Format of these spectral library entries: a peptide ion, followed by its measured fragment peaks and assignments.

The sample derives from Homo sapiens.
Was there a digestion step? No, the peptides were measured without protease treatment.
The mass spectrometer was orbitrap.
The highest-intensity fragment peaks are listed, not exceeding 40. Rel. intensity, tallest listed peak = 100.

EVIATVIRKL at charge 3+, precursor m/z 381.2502
Masse 84.0450 Int. 14 Imm-E-H2O
Masse 84.3255 Int. 3
Masse 86.0971 Int. 100 Imm-L/I
Masse 100.0761 Int. 4
Masse 102.0557 Int. 4 a(1)
Masse 104.0535 Int. 3
Masse 120.0811 Int. 12
Masse 129.1027 Int. 2
Masse 136.0760 Int. 28
Masse 145.0973 Int. 5 int. AT-CO
Masse 155.1174 Int. 3
Masse 157.1336 Int. 9 int. IA-CO
Masse 173.0930 Int. 7 int. AT
Masse 173.1286 Int. 10
Masse 183.1137 Int. 45
Masse 185.1286 Int. 7 int. IA
Masse 185.1644 Int. 2
Masse 197.1300 Int. 3
Masse 201.1239 Int. 16 a(2)
Masse 211.1069 Int. 3 b(2)-H2O
Masse 218.8895 Int. 10
Masse 280.0085 Int. 2
Masse 305.9853 Int. 7
Masse 323.9966 Int. 27
Masse 334.9505 Int. 2
Masse 338.0294 Int. 2
Masse 342.0079 Int. 9
Masse 362.8212 Int. 11
Masse 363.0191 Int. 8
Masse 363.1853 Int. 2
Masse 363.9902 Int. 4
Masse 365.2517 Int. 8 y(6)++
Masse 398.2867 Int. 2 y(3)-H2O
Masse 400.7697 Int. 6 y(7)++
Masse 416.2987 Int. 3 y(3)
Masse 529.3804 Int. 21 y(4)
Masse 628.4507 Int. 17 y(5)
Masse 729.4949 Int. 17 y(6)
Masse 800.5284 Int. 9 y(7)
Masse 1069.2451 Int. 3
Estimated confidence: secure

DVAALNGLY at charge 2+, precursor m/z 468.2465
Masse 70.0661 Int. 12
Masse 71.0787 Int. 3
Masse 86.0972 Int. 100 Imm-L/I
Masse 87.0563 Int. 3 Imm-N
Masse 90.3651 Int. 3
Masse 101.0602 Int. 4
Masse 102.0816 Int. 3
Masse 112.6727 Int. 3
Masse 120.0811 Int. 10
Masse 129.1026 Int. 15
Masse 132.7612 Int. 3
Masse 136.0758 Int. 51 Imm-Y
Masse 143.1551 Int. 21
Masse 145.1775 Int. 4
Masse 165.0549 Int. 60
Masse 169.0989 Int. 3
Masse 172.0717 Int. 3 int. NG
Masse 182.0816 Int. 97 y(1)
Masse 187.1080 Int. 82 a(2)
Masse 201.1348 Int. 6
Masse 211.1449 Int. 4
Masse 215.1029 Int. 24 b(2)
Masse 285.1564 Int. 19 int. LNG
Masse 286.1399 Int. 24 b(3)
Masse 299.8226 Int. 4
Masse 312.1964 Int. 4
Masse 339.1681 Int. 4 b(4)-H2O
Masse 357.1776 Int. 21 b(4)
Masse 362.0196 Int. 4
Masse 401.8770 Int. 4
Masse 409.5254 Int. 4
Masse 410.2067 Int. 6
Masse 427.2313 Int. 6
Masse 470.2641 Int. 5 b(5)
Masse 641.3229 Int. 7 b(7)
Estimated confidence: secure

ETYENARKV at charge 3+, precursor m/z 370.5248
Masse 84.0422 Int. 16
Masse 84.0817 Int. 4 Imm-K-NH3
Masse 91.0574 Int. 2
Masse 102.0554 Int. 11 a(1)
Masse 118.0869 Int. 4 y(1)
Masse 119.0497 Int. 3
Masse 129.1023 Int. 4
Masse 136.0759 Int. 100 Imm-Y
Masse 139.0869 Int. 3
Masse 140.0710 Int. 40
Masse 147.0445 Int. 3
Masse 167.0818 Int. 7
Masse 168.0660 Int. 4
Masse 185.0923 Int. 21
Masse 202.0864 Int. 3
Masse 213.0874 Int. 7 b(2)-H2O
Masse 226.0820 Int. 2
Masse 237.1239 Int. 12 int. TY-CO
Masse 265.1183 Int. 21 int. TY
Masse 285.0098 Int. 8
Masse 293.1135 Int. 9 int. YE
Masse 330.1456 Int. 2
Masse 355.0706 Int. 10
Masse 402.2830 Int. 3 y(3)
Masse 470.2869 Int. 3 int. NARK
Masse 473.3206 Int. 9 y(4)
Masse 570.3370 Int. 5 y(5)-NH3
Masse 581.3177 Int. 3
Masse 587.3649 Int. 43 y(5)
Masse 599.3289 Int. 10
Masse 617.3364 Int. 2
Masse 681.3665 Int. 3
Masse 698.3947 Int. 25 y(6)-H2O
Masse 699.3788 Int. 4 y(6)-NH3
Masse 716.4050 Int. 32 y(6)
Masse 727.3793 Int. 2
Masse 780.4011 Int. 5
Masse 843.4495 Int. 8
Masse 879.4661 Int. 20 y(7)
Masse 1109.5627 Int. 9 precursor
Estimated confidence: secure

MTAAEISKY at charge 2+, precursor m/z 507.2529
Masse 72.0817 Int. 23
Masse 74.0610 Int. 9 Imm-T
Masse 84.0815 Int. 20 Imm-K-NH3
Masse 86.0969 Int. 65 Imm-L/I
Masse 102.0556 Int. 9 Imm-E
Masse 104.0534 Int. 75 Imm-M
Masse 120.0814 Int. 30
Masse 129.1025 Int. 100
Masse 136.0757 Int. 20 Imm-Y
Masse 143.0820 Int. 10 int. AA
Masse 144.0655 Int. 7
Masse 160.0793 Int. 61
Masse 182.0815 Int. 9 y(1)
Masse 183.1131 Int. 19 int. IS-H2O
Masse 201.0901 Int. 8
Masse 201.1235 Int. 53 int. IS
Masse 205.1007 Int. 43 a(2)
Masse 215.0852 Int. 22 b(2)-H2O
Masse 216.1347 Int. 41 int. SK
Masse 218.1319 Int. 9
Masse 229.1190 Int. 13
Masse 233.0959 Int. 20 b(2)
Masse 246.1819 Int. 11
Masse 247.1080 Int. 12
Masse 272.1237 Int. 19 int. AAE
Masse 286.1210 Int. 19 b(3)-H2O
Masse 310.1760 Int. 17 y(2)
Masse 373.1721 Int. 13 int. TAAE
Masse 397.2094 Int. 23 y(3)
Masse 510.2953 Int. 11 y(4)
Masse 579.2882 Int. 8
Masse 634.3387 Int. 12
Masse 635.3344 Int. 23
Masse 636.3249 Int. 13
Masse 639.3370 Int. 8 y(5)
Masse 710.3722 Int. 15 y(6)
Masse 781.4059 Int. 27 y(7)
Masse 784.3764 Int. 17
Masse 882.4551 Int. 14 y(8)
Masse 1075.5498 Int. 9
Estimated confidence: secure

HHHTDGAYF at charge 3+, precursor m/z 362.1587
Masse 84.0452 Int. 4
Masse 84.0816 Int. 3
Masse 86.0972 Int. 8
Masse 91.0547 Int. 4
Masse 110.0719 Int. 20 Imm-H
Masse 119.0498 Int. 4
Masse 120.0814 Int. 100 Imm-F
Masse 129.1027 Int. 5
Masse 136.0758 Int. 87 Imm-Y
Masse 149.0601 Int. 2
Masse 166.0865 Int. 40 y(1)
Masse 205.1013 Int. 1
Masse 225.0981 Int. 3 y(6)+++
Masse 231.9664 Int. 2
Masse 249.9781 Int. 3
Masse 258.0986 Int. 2
Masse 275.1253 Int. 8 b(2)
Masse 288.0299 Int. 3
Masse 306.0400 Int. 1
Masse 314.6340 Int. 2 b(5)++
Masse 334.1384 Int. 2 b(6)-H2O++
Masse 364.6644 Int. 4
Masse 394.1725 Int. 4 b(3)-H2O
Masse 482.2039 Int. 3
Masse 576.2156 Int. 1
Masse 619.2600 Int. 2
Masse 685.2698 Int. 15
Masse 685.2891 Int. 1
Masse 710.2939 Int. 2
Masse 728.2946 Int. 1
Masse 728.3157 Int. 2
Masse 728.3367 Int. 2
Masse 738.2977 Int. 3
Masse 738.3192 Int. 1
Masse 756.2744 Int. 2
Masse 756.2968 Int. 3
Masse 756.3191 Int. 9 b(7)
Masse 756.3414 Int. 3
Masse 756.3637 Int. 1
Masse 1084.4504 Int. 4
Estimated confidence: secure

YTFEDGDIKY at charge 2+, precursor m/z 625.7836
Masse 91.0549 Int. 3
Masse 119.0495 Int. 4
Masse 120.0812 Int. 47 Imm-F
Masse 129.1024 Int. 74
Masse 136.0758 Int. 100 Imm-Y
Masse 165.0546 Int. 3
Masse 182.0820 Int. 9 y(1)
Masse 192.1022 Int. 49
Masse 201.0878 Int. 3
Masse 201.1226 Int. 8
Masse 217.1337 Int. 3
Masse 220.3207 Int. 6
Masse 221.1288 Int. 10 int. TF-CO
Masse 237.1236 Int. 50 a(2)
Masse 242.1874 Int. 11 int. IK
Masse 247.1085 Int. 14 b(2)-H2O
Masse 249.1238 Int. 12 int. TF
Masse 265.1186 Int. 21 b(2)
Masse 277.1191 Int. 8 int. FE
Masse 288.0828 Int. 6 int. DGD
Masse 310.1763 Int. 28 y(2)
Masse 327.1314 Int. 3
Masse 334.1768 Int. 6
Masse 392.1423 Int. 5 int. FED
Masse 394.1756 Int. 6 b(3)-H2O
Masse 399.1132 Int. 7
Masse 403.1642 Int. 4
Masse 417.1248 Int. 7 int. EDGD
Masse 423.2607 Int. 14 y(3)
Masse 546.1819 Int. 5
Masse 564.1930 Int. 13
Masse 595.3066 Int. 9 y(5)
Masse 649.2844 Int. 9
Masse 677.2789 Int. 6
Masse 710.3354 Int. 15 y(6)
Masse 839.3770 Int. 10 y(7)
Masse 954.4966 Int. 4
Masse 986.4504 Int. 35 y(8)
Masse 1087.4861 Int. 12 y(9)
Masse 1287.6757 Int. 8
Estimated confidence: secure